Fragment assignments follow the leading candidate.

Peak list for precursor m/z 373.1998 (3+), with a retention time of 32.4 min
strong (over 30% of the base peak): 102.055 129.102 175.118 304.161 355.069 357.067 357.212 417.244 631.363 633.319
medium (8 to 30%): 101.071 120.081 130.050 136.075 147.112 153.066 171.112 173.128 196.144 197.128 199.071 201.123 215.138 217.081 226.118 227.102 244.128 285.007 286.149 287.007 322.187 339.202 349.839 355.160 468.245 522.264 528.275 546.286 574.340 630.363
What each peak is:
175.118	y1 +R
304.161	y2 +E
417.244	y3 +L
546.286	y4 +E
633.319	y5 +S
244.128	b2 +KD
357.212	b3 +I
286.149	y2-H2O
528.275	y4-H2O
226.118	b2-H2O
227.102	b2-NH3
339.202	b3-H2O
468.245	b4-NH3
199.071	internal-SE-H2O
217.081	internal-SE
101.071	imm. Q
102.055	imm. E
ID: KDIQSELER - 0.99
Molecular formula: C46H80N14O18
Calculated monoisotopic mass: 1116.5775 Da
Mass error: +0.1 ppm
Bond coverage: 7 of 8
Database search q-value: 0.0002
Species: Marchantia polymorpha
Neutral mass: 1116.578 Da
Stretches of unproven order: K1-D2

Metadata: Sample source (organism): Marchantia polymorpha. enzyme=trypsin. Instrument: Q Exactive Plus, HCD.